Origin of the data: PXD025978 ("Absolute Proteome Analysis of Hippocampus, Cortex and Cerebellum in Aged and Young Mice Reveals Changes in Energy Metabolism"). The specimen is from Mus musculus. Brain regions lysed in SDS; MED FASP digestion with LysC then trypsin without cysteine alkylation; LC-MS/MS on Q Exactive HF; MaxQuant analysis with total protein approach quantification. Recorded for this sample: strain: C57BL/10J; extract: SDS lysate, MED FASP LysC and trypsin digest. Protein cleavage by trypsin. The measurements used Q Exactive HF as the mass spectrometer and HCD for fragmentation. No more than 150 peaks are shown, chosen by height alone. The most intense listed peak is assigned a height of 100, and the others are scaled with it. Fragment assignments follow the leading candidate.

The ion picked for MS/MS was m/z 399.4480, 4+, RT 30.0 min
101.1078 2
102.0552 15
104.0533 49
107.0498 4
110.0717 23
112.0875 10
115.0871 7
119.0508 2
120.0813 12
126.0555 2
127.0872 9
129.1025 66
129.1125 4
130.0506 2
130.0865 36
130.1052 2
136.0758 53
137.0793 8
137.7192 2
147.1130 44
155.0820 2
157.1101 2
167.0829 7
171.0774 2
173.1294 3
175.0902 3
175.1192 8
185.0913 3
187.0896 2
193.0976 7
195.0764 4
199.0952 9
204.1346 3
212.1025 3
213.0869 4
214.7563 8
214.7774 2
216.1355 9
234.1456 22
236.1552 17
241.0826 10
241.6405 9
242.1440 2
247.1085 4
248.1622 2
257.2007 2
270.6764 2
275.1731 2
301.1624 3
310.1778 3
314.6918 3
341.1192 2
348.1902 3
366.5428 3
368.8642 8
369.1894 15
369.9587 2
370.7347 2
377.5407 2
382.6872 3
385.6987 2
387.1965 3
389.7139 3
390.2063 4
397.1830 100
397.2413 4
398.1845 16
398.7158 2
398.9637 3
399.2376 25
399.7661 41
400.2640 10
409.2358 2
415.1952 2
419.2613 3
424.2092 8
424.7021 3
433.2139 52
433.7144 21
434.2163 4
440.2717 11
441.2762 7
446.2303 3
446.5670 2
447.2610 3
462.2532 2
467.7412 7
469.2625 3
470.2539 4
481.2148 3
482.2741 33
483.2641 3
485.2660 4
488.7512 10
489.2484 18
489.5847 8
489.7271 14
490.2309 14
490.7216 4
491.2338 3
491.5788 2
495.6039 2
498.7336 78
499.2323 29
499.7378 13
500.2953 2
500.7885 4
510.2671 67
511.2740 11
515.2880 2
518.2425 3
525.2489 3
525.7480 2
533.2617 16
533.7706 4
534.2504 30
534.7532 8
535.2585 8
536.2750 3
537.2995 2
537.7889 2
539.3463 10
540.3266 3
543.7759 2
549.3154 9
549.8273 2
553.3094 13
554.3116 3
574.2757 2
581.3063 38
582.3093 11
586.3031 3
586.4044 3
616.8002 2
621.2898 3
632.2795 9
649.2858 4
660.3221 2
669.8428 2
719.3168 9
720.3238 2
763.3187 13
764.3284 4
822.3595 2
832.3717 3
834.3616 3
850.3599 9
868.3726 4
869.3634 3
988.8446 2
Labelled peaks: 147.1130 (y1 +K), 234.1456 (y2 +S), 348.1902 (y3 +N), 382.6872 (y6++ +REM), 433.2139 (y7++ +T), 498.7336 (y8++ +M), 534.2504 (y9++ +A), 446.2303 (y11+++ +RL), 489.2484 (y12+++ +E), 415.1952 (b3 +EER), 129.1025 (y1-H2O), 130.0865 (y1-NH3), 216.1355 (y2-H2O), 424.2092 (y7-H2O++), 424.7021 (y7-NH3++), 489.7271 (y8-H2O++), 525.2489 (y9-H2O++), 660.3221 (y11-NH3++), 241.0826 (b2-H2O), 397.1830 (b3-H2O), 199.0952 (b3-H2O++), 510.2671 (b4-H2O), 581.3063 (b5-H2O), 102.0552 (a1), 387.1965 (a3), 399.2376 (int. ERL), 518.2425 (int. MTRE), 101.1078 (K immonium), 104.0533 (M immonium), 112.0875 (R-NH3 immonium), 129.1125 (R immonium), 398.1845 (b3-H2O isotope), 433.7144 (y7++ isotope), 434.2163 (y7++ 2nd isotope), 446.5670 (y11+++ isotope), 489.5847 (y12+++ isotope), 490.2309 (y8-H2O++ isotope), 499.2323 (y8++ isotope), 499.7378 (y8++ 2nd isotope), 511.2740 (b4-H2O isotope), 525.7480 (y9-H2O++ isotope), 534.7532 (y9++ isotope), 535.2585 (y9++ 2nd isotope), 582.3093 (b5-H2O isotope)
Likeliest peptide: EERLAMTREMNSK (confidence 99%)
Modifications: none | Molecular formula: C63H111N21O23S2 | Monoisotopic mass: 1593.7603 Da | Error: +1.6 ppm | Matched intensity: 59% | Organism: Mus musculus | Stretches of unproven order: R8-M10